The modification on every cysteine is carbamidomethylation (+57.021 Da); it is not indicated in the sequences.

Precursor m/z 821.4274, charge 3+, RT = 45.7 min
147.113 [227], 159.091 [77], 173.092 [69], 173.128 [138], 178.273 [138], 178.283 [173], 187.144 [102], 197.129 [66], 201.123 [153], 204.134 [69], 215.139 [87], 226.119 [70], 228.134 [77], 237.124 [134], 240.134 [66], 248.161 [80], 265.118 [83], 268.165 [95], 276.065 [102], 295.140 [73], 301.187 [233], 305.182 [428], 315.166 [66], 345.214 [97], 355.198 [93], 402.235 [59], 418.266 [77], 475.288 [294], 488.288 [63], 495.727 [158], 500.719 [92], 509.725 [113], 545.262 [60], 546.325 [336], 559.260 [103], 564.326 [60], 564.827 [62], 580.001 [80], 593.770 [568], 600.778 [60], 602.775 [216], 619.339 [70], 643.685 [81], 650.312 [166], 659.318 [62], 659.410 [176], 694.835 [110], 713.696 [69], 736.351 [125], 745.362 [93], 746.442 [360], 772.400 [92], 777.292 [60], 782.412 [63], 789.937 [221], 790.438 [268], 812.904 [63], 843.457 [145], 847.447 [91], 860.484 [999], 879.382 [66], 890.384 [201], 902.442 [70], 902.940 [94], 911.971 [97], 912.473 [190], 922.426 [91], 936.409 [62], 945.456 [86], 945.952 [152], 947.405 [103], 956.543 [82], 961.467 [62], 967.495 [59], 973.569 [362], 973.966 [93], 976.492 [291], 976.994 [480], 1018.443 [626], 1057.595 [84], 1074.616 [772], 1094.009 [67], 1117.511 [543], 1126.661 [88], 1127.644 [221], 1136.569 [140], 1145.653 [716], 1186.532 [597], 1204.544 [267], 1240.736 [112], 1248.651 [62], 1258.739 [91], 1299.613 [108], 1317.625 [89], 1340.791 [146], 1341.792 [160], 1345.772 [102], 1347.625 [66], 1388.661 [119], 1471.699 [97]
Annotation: 860.484 = y9, 1074.616 = y11, 1145.653 = y12, 1018.443 = b9, 1186.532 = b11-H2O, 593.770 = b11-H2O(2+), 1117.511 = b10, 305.182 = y3, 973.569 = y10, 746.442 = y8, 546.325 = y6, 475.288 = y5, 1204.544 = b11, 147.113 = y1, 1127.644 = y12-H2O, 602.775 = b11(2+), 890.384 = b7, 659.410 = y7, 650.312 = b12-H2O(2+), 201.123 = y4-NH3(2+), 843.457 = y9-NH3, 237.124 = a2, 736.351 = b14-H2O(2+), 1388.661 = b13, 509.725 = b9(2+), 1240.736 = y13-H2O, 694.835 = b13(2+), 1299.613 = b12-H2O, 947.405 = b8, 559.260 = b10(2+), 187.144 = int. TL-CO, 1345.772 = y14, 1471.699 = b14-H2O, 902.940 = b17(2+) iso1, 745.362 = b14(2+), 500.719 = b9-H2O(2+), 1258.739 = y13, 1317.625 = b12, 215.139 = int. TL, 1057.595 = y11-NH3, 265.118 = b2, 956.543 = y10-NH3, 248.161 = y2, 228.134 = int. LN, 418.266 = y4, 902.442 = b17(2+), 173.092 = int. AT, 197.129 = int. TL-H2O, 315.166 = int. LNS, 659.318 = b12(2+), 564.827 = y12-H2O(2+) iso1, 564.326 = y12-H2O(2+), 777.292 = b6
Best candidate: TYTNHCIGAVSIATLNSIAGIGTK 0.99
Modified residues: only the fixed ones; Error: -1.3 ppm; Intensity explained: 68%; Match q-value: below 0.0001; Measured neutral mass: 2461.260 Da

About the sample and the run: The study's record names Homo sapiens and Mus musculus. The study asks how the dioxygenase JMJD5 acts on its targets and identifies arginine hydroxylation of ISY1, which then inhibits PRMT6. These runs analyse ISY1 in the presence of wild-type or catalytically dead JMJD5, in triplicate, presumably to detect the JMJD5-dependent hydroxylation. Conditions of this sample: genotype: JMJD5 catalytically dead mutant. Protease used: trypsin. Spectra were recorded on Orbitrap Fusion Lumos using HCD fragmentation.